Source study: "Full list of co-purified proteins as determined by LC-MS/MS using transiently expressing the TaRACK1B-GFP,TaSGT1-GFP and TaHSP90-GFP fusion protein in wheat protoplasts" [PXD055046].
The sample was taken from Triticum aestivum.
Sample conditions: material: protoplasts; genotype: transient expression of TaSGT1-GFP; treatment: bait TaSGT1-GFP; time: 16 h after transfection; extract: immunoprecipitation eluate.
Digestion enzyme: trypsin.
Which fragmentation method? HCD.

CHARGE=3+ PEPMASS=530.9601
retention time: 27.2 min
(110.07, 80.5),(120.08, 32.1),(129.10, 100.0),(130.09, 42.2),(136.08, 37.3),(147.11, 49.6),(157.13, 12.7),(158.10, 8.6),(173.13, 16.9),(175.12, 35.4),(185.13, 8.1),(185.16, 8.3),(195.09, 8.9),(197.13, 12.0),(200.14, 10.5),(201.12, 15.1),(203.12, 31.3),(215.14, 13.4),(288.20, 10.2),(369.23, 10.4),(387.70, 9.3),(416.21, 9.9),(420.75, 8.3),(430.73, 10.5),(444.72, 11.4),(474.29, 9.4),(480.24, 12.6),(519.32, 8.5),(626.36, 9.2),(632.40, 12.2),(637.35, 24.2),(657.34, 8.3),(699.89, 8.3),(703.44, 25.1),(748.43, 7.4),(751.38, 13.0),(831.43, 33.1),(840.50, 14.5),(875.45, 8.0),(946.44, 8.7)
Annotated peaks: {"y1 +K": 147.11, "y5": 519.32, "y6 +L": 632.40, "y7 +A": 703.44, "y8 +H": 840.50, "y8++": 420.75, "b6": 751.38, "b7++ +H": 444.72, "b8++ +A": 480.24, "y1-H2O": 129.10, "y1-NH3": 130.09, "y4-NH3++": 201.12, "b12-H2O++": 657.34, "int. AL-CO": 157.13, "int. AL": 185.13, "int. LT-H2O": 197.13, "int. LT": 215.14, "imm H": 110.07, "imm F": 120.08}
Best candidate: KFM[+15.9949]SQLHALTTGIK
Posterior probability: 90%
Mods: oxidation on M3
Calculated mass: 1589.8599 Da
Mass error: -0.9 ppm
Intensity explained: 60%
Bonds covered: 5 of 13
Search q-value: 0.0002